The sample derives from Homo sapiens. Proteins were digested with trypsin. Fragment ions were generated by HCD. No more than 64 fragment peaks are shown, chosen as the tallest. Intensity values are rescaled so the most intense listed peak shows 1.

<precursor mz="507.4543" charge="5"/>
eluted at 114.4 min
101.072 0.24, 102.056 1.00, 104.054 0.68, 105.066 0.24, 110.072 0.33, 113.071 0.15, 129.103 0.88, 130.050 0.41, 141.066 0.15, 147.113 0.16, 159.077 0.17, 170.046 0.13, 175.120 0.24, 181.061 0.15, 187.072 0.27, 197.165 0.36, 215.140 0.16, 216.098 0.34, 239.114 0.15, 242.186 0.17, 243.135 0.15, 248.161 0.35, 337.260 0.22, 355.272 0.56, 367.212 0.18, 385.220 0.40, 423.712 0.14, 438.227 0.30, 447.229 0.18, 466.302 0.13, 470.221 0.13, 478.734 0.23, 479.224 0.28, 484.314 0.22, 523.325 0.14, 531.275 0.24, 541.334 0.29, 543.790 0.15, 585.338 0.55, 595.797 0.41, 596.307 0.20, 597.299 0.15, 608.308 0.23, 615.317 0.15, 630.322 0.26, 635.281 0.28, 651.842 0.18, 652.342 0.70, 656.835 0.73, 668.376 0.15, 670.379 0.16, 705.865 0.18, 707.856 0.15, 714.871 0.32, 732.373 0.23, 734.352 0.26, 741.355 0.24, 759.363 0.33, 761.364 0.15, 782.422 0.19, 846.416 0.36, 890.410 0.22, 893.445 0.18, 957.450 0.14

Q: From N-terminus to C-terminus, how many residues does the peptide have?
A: Peptide length = 22 residues.

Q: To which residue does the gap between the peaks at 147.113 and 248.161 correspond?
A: The separation is 101.048, consistent with threonine (T) at residue mass 101.048.

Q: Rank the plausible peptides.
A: KLLEGEESRLESGMQNM[Oxidation]SIHTK
Confidence: 0.99

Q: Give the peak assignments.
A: 101.07: imm. Q, 102.06: imm. E, 104.05: imm. M, 110.07: imm. H, 129.10: y1-H2O, 147.11: y1, 242.19: b2, 248.16: y2, 337.26: b3-H2O, 355.27: b3, 367.21: y3-H2O, 385.22: y3, 423.71: y7++, 466.30: b4-H2O, 478.73: y8-H2O++, 479.22: y8-NH3++, 484.31: b4, 523.33: b5-H2O, 541.33: b5, 585.34: y5, 668.38: y6-CH4SO, 670.38: b6, 705.87: b13-H2O++, 714.87: b13++, 732.37: y6, 782.42: y7-CH4SO, 846.42: y7, 957.45: y8-NH3